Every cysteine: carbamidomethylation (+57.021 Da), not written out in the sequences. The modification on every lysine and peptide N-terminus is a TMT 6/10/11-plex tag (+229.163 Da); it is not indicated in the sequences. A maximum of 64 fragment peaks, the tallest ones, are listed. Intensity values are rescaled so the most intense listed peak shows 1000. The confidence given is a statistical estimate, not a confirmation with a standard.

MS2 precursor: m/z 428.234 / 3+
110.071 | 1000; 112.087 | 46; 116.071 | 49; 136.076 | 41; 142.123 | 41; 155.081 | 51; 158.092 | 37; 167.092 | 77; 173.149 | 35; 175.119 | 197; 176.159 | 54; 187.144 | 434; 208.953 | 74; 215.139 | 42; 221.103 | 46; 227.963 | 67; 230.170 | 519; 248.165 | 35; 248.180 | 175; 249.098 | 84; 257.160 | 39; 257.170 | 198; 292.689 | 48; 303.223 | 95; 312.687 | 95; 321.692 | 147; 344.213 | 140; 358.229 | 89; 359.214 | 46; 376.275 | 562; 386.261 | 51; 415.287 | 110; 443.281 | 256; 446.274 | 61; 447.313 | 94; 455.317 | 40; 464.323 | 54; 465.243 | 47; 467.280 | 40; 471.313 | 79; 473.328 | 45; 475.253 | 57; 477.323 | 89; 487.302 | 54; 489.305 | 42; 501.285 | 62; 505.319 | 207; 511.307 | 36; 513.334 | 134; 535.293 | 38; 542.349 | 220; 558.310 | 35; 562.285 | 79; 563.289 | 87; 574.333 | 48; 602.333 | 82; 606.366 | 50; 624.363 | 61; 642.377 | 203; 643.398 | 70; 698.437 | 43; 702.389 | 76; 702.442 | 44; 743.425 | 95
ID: MNSPHNVVR
Match probability: 95%
Explained intensity: 30%
Bonds covered: 5 of 8
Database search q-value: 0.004
Protein match: Proteasome-associated protein ECM29 homolog (CG8858, Q9V677)
Position in protein: 43-51
Protein's organism: Drosophila melanogaster
Observed mass: 1281.680 Da
Stretches of unproven order: M1-N2, N6-V8
Matched peaks:
  175.119 y(1)+
  487.302 y(4)+
  624.363 y(5)+
  312.687 y(5)++
  475.253 b(2)+
  562.285 b(3)+
  158.092 y(1)-NH3+
  257.160 y(2)-NH3+
  110.071 H immonium
  112.087 R-NH3 immonium
  230.170 intact tag

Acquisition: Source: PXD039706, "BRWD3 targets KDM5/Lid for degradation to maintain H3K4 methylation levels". Species sampled: Drosophila melanogaster. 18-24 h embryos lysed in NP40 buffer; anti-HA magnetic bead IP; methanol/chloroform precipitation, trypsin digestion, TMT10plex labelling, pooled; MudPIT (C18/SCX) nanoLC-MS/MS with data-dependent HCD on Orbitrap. Recorded for this sample: material: embryos; time: 18-24 h after egg laying; extract: anti-HA immunoprecipitation; mixed conditions: BRWD3-HA IP and Oregon-R control IP, 3 replicates each. The protease used was trypsin. Spectra were recorded on Orbitrap Fusion using HCD fragmentation.